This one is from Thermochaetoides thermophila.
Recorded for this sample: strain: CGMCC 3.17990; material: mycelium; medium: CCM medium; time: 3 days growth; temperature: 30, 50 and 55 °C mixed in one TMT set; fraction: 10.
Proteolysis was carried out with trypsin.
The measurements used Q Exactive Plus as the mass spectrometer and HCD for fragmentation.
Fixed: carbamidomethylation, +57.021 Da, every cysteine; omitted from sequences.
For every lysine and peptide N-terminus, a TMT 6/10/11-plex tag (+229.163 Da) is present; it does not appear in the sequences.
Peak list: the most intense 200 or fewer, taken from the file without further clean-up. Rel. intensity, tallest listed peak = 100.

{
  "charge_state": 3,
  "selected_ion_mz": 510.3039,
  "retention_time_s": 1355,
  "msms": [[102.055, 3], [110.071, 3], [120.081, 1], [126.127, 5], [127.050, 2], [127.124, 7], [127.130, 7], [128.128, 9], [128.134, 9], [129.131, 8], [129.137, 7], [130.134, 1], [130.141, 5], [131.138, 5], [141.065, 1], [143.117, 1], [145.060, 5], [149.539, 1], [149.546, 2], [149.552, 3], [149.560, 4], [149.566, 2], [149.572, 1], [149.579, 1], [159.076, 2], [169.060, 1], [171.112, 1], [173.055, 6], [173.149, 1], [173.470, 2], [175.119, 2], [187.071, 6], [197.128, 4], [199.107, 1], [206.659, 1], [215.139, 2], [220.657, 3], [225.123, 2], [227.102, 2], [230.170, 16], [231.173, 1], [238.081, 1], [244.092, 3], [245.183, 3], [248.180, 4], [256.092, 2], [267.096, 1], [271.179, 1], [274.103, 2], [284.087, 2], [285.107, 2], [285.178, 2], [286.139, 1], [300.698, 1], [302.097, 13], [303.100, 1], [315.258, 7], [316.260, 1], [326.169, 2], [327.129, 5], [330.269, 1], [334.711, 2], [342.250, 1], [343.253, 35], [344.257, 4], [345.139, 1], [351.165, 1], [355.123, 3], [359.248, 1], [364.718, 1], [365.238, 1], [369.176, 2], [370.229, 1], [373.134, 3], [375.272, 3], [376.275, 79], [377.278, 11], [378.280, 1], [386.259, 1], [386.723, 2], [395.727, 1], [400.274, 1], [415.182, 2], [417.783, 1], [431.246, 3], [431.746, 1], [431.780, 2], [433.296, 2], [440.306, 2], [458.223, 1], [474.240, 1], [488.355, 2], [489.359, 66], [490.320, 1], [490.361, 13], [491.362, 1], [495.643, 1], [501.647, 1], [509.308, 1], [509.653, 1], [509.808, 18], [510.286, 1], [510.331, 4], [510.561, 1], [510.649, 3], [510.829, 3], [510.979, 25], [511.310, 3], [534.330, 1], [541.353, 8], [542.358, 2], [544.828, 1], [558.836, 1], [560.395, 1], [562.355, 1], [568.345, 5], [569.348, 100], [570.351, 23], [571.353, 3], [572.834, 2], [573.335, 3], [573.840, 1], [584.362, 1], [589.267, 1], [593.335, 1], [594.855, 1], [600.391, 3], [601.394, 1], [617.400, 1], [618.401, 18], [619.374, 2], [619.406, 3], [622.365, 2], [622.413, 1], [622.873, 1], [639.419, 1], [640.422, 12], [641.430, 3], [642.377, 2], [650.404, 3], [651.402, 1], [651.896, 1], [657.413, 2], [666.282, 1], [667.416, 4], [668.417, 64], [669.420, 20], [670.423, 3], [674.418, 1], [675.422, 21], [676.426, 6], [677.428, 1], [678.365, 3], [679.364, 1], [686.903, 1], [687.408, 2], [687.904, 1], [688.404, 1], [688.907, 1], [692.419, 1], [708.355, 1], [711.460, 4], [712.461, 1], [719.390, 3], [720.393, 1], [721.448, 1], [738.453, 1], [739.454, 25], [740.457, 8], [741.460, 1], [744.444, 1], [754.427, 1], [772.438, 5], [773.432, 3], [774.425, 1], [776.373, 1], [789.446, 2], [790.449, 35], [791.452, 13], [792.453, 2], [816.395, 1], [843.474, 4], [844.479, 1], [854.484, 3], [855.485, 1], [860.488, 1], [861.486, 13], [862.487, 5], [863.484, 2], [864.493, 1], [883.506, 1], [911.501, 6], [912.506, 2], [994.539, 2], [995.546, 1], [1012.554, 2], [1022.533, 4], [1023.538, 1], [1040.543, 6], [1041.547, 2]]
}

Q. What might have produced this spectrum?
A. LPEVAN[+0.9840]GELK
Reliability: high

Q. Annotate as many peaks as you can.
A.
y1	376.275
y2	489.359
y2^2+	245.183
y3	618.401
y4	675.422
y5	790.449
y5^2+	395.727
y6	861.486
y6^2+	431.246
b1	343.253
b2	440.306
b3	569.348
b4	668.417
b5	739.454
b6	854.484
b7	911.501
b8	1040.543
y1-17	359.248
y3-18	600.391
y3-18^2+	300.698
y4-18	657.413
y5-18	772.438
y5-18^2+	386.723
y6-18	843.474
b4-18	650.404
b5-18	721.448
b8-18	1022.533
a1	315.258
a3	541.353
a4	640.422
a5	711.460
a7	883.506
a8	1012.554
int. VA-28	143.117
int. N[+0.9840]G-28	145.060
int. AN[+0.9840]-28	159.076
int. VA	171.112
int. N[+0.9840]G	173.055
int. AN[+0.9840]	187.071
int. PE-28	199.107
int. PE	227.102
int. AN[+0.9840]G	244.092
int. N[+0.9840]GE-18	284.087
int. VAN[+0.9840]	286.139
int. N[+0.9840]GE	302.097
int. PEV	326.169
int. AN[+0.9840]GE	373.134
int. EVAN[+0.9840]	415.182
immonium E	102.055
whole tag	230.170
reporter	126.127
reporter	127.124
reporter	127.130
reporter	128.128
reporter	128.134
reporter	129.131
reporter	129.137
reporter	130.134
reporter	130.141
reporter	131.138
whole tag iso1	231.173
int. N[+0.9840]GE iso1	303.100
a1 iso1	316.260
b1 iso1	344.257
y1 iso1	377.278
y1 iso2	378.280
y6^2+ iso1	431.746
y2 iso1	490.361
y2 iso2	491.362
a3 iso1	542.358
b3 iso1	570.351
b3 iso2	571.353
y3-18 iso1	601.394
y3 iso1	619.406
a4 iso1	641.430
b4-18 iso1	651.402
b4 iso1	669.420
b4 iso2	670.423
y4 iso1	676.426
y4 iso2	677.428
a5 iso1	712.461
b5 iso1	740.457
b5 iso2	741.460
y5 iso1	791.452
y5 iso2	792.453
y6-18 iso1	844.479
b6 iso1	855.485
y6 iso1	862.487
y6 iso2	863.484
y6 iso3	864.493
b7 iso1	912.506
b8-18 iso1	1023.538
b8 iso1	1041.547

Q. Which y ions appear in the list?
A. y1, y2, y3, y4, y5 and y6.